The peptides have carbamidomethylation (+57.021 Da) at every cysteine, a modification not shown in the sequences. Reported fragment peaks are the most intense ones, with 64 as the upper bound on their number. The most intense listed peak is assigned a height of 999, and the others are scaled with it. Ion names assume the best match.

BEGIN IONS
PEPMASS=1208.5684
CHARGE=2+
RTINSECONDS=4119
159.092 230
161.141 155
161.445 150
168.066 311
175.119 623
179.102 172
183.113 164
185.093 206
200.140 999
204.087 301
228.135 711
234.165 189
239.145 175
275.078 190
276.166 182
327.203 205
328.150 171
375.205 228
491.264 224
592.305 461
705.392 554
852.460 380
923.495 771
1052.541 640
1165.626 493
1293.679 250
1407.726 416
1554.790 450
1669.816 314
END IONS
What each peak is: 175.119 is y1, 276.166 is y2, 491.264 is y4, 592.305 is y5, 705.392 is y6, 852.460 is y7, 923.495 is y8, 1052.541 is y9, 1165.626 is y10, 1293.679 is y11, 1407.726 is y12, 1554.790 is y13, 1669.816 is y14, 228.135 is b2, 327.203 is b3, 200.140 is a2
Best candidate: NIVSADM[Oxidation]DFNQLEAFLTSQTR - 90%
PTMs: oxidation on M7; Elemental formula: C103H162N28O37S; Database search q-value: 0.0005; Order not shown by the fragments: N1-I2, S4-M7, S18-Q19

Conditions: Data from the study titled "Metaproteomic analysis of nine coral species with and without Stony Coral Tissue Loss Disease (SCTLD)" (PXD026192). Sample details: organism: Meandrina meandrites; material: coral nubbin (tissue with skeleton). Protein cleavage by trypsin. Instrument of acquisition: Orbitrap Fusion Lumos.